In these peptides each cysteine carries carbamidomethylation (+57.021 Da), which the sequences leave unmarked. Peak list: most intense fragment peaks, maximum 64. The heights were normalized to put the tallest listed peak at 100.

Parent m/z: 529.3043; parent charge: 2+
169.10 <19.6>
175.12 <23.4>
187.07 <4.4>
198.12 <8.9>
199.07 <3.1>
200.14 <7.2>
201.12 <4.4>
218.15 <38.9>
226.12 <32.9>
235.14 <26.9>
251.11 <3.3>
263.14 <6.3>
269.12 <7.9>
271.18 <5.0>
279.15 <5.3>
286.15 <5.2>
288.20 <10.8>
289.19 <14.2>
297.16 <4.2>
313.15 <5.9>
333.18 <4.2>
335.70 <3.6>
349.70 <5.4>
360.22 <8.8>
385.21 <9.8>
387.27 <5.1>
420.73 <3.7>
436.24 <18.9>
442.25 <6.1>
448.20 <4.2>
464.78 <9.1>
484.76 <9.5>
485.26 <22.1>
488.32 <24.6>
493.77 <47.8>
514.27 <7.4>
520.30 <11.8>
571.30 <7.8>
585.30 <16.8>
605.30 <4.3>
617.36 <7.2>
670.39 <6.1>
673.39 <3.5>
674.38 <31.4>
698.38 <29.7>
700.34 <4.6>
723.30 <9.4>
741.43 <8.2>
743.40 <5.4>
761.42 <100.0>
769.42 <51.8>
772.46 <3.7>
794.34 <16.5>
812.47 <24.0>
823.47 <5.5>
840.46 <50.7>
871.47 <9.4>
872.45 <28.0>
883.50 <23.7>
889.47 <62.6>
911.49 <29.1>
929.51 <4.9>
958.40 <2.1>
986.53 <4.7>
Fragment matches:
ion	m/z
y2	218.15
y3	289.19
y4	360.22
y7	673.39
y8	772.46
y9^2+	464.78
b2	286.15
b4	514.27
b5	585.30
b6	698.38
b6^2+	349.70
b7	769.42
b8	840.46
b8^2+	420.73
b9	911.49
y2-18	200.14
y2-17	201.12
y3-18	271.18
b2-17	269.12
a6	670.39
a7	741.43
a8	812.47
a9	883.50
precursor-18^2+	520.30
Best match: ERVEALAAAK - 0.99
Modified residues: none | Monoisotopic mass: 1056.5928 Da | Share of listed intensity explained: 38% | Bond coverage: 9 of 9 | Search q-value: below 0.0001 | Protein match: Fructose-1,6-bisphosphatase (glpX, Q5LSN4) | Protein positions: 146-155 | Stretches of unproven order: none
Further peaks fit a co-eluting peptide: APQSGETVIR [z=2] - b2 169.10, y1 175.12, y2 288.20, b3 297.16, y3 387.27, y4 488.32, y5 617.36, y6 674.38, y7 761.42, y8 889.47, y9 986.53

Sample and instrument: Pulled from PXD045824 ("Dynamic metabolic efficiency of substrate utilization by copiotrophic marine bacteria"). The study's record names Alteromonas macleodii and Ruegeria pomeroyi DSS-3. For digestion, trypsin was used. Instrument used: Orbitrap Fusion.